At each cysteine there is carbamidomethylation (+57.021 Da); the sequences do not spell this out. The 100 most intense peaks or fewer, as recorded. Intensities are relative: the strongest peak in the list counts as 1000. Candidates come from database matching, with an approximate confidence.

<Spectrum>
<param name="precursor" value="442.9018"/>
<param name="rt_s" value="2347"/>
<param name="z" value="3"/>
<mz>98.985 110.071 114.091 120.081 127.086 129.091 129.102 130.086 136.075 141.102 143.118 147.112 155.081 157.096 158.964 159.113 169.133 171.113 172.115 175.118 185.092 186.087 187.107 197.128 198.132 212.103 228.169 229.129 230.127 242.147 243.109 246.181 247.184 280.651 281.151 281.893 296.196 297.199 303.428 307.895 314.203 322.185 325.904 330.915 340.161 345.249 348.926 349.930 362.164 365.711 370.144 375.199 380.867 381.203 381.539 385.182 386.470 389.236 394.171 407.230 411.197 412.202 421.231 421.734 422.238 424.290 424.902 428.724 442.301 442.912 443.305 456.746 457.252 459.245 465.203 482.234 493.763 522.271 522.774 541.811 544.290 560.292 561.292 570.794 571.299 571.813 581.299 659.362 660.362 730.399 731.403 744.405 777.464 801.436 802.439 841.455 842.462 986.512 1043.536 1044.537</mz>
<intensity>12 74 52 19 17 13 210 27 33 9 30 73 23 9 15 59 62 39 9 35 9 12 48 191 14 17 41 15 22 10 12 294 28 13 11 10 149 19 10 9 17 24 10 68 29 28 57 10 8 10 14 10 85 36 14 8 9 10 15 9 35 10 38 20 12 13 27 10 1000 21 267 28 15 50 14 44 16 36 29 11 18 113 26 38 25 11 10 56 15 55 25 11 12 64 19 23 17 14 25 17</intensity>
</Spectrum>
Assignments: 175.118 y1, 322.185 y2, 459.245 y3, 230.127 y3++, 560.292 y4, 280.651 y4++, 659.362 y5, 730.399 y6, 801.436 y7, 986.512 y9, 493.763 y9++, 1043.536 y10, 522.271 y10++, 570.794 y11++, 380.867 y11+++, 187.107 b2, 159.113 a2, 212.103 int. PGG, 242.147 int. AAV, 243.109 int. GGQ, 340.161 int. PGGQ, 411.197 int. PGGQA, 482.234 int. PGGQAA, 110.071 Imm-H, 120.081 Imm-F, 381.203 y11+++ iso1, 381.539 y11+++ iso2, 412.202 int. PGGQA iso1, 522.774 y10++ iso1, 561.292 y4 iso1, 571.299 y11++ iso1, 660.362 y5 iso1, 731.403 y6 iso1, 802.439 y7 iso1, 1044.537 y10 iso1
Peptide matches: {"VSPGGQAAVTHFR": "secure"}
Modifications: none
Precursor error: -0.3 ppm
Intensity explained: 27%
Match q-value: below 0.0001
Source protein: Pseudouridine synthase (BATR1942_02200, A0ABM5LU86)
Taxon: Bacillus atrophaeus
Observed mass: 1325.684 Da

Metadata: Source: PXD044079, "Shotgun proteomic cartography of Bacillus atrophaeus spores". Sample organism: Bacillus atrophaeus ATCC 9372. Protein cleavage by trypsin. Instrument = Q Exactive HF.